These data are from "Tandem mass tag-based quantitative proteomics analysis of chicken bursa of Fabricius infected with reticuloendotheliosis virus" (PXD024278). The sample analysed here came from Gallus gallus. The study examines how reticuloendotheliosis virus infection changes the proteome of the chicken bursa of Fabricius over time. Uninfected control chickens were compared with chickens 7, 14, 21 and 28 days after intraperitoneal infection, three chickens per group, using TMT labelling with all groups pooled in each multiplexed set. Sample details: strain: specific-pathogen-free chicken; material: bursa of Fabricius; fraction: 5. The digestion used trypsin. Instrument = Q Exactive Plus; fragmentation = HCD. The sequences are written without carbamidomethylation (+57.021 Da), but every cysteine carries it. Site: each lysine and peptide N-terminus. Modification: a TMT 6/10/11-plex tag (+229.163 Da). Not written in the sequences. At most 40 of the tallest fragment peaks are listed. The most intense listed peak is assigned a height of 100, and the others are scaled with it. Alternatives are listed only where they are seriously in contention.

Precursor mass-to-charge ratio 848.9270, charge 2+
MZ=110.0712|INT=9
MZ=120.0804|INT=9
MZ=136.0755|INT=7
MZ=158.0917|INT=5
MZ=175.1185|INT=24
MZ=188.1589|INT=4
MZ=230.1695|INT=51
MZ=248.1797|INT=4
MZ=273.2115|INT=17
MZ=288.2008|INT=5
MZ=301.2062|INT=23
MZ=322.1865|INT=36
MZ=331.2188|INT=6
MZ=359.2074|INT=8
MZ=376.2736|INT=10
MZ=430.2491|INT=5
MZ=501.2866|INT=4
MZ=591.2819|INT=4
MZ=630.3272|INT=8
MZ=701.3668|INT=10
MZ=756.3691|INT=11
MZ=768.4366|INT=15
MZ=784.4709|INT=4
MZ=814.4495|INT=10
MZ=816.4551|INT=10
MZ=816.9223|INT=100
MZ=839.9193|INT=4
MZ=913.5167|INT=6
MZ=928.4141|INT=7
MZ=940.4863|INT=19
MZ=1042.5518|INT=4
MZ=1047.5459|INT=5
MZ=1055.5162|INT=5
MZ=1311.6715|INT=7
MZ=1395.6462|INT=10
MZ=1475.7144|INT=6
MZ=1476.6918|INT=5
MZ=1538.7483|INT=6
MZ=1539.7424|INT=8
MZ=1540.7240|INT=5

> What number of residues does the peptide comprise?
Its length is 13 residues.

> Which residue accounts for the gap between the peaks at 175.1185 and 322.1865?
Peak-to-peak difference 147.0680; matches phenylalanine (F), residue mass 147.0684.

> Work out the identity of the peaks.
[(120.0804, "imm(F)"), (158.0917, "y1-NH3+"), (175.1185, "y1+"), (230.1695, "whole tag"), (322.1865, "y2+"), (331.2188, "a1+"), (430.2491, "b2+"), (501.2866, "b3+"), (630.3272, "b4+"), (701.3668, "b5+"), (814.4495, "b6+"), (816.9223, "precursor-CH4SO++"), (839.9193, "precursor-H2O++"), (913.5167, "b7+"), (1042.5518, "b8+")]

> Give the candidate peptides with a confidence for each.
EAAEAIVEAM(ox)DFR
Est. probability: 0.99
Could also be: none found

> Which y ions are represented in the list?
y1 and y2.

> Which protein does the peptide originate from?
GDP-L-fucose synthase (TSTA3, A0A8V0XUH8), residues 284 to 296.

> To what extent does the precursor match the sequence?
The m/z calculates to 848.9243, so the error is +3.2 ppm.

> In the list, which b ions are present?
b2, b3, b4, b5, b6, b7 and b8.